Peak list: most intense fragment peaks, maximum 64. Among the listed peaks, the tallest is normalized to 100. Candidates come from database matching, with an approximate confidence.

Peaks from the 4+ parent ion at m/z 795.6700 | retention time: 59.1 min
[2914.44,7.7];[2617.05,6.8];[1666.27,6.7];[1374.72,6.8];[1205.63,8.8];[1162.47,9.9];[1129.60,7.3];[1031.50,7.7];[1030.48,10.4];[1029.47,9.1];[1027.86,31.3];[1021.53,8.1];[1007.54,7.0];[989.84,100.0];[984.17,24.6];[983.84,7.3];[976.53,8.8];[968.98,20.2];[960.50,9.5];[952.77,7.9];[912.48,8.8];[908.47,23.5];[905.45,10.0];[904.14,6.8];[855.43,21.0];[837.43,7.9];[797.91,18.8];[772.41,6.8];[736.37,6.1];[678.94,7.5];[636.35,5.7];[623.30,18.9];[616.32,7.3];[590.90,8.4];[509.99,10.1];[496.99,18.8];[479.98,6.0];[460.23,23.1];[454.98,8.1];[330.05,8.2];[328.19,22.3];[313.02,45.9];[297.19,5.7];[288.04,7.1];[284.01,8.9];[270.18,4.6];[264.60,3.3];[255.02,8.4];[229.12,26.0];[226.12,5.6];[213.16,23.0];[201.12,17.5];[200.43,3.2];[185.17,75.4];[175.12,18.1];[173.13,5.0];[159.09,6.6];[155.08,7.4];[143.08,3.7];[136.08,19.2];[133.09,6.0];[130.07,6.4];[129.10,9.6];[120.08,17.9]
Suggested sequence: VLGSNVREFLQNLDALHDHLATIYPGMR
Match confidence: strong
Other candidates: nothing close
Chemical formula: C141H223N41O41S | Theoretical neutral mass: 3178.6346 Da | Share of listed intensity explained: 50% | Bonds covered: 11 of 27 | Species: Homo sapiens | Observed mass: 3178.651 Da
Peak annotations: immonium F at 120.08; immonium Y at 136.08; PG internal at 155.08; y1 at 175.12; a2 at 185.17; LD-CO internal at 201.12; b2 at 213.16; LD internal at 229.12; b3 at 270.18; y4 at 460.23; y5 at 623.30; y6 at 736.37; y14 2+ at 797.91; y7 at 837.43; y15 2+ at 855.43; y8 at 908.47; y17 2+ at 968.98; y26 3+ at 989.84

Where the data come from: The sample was prepared from Homo sapiens. Protease used: trypsin. Fragment ions were generated by HCD.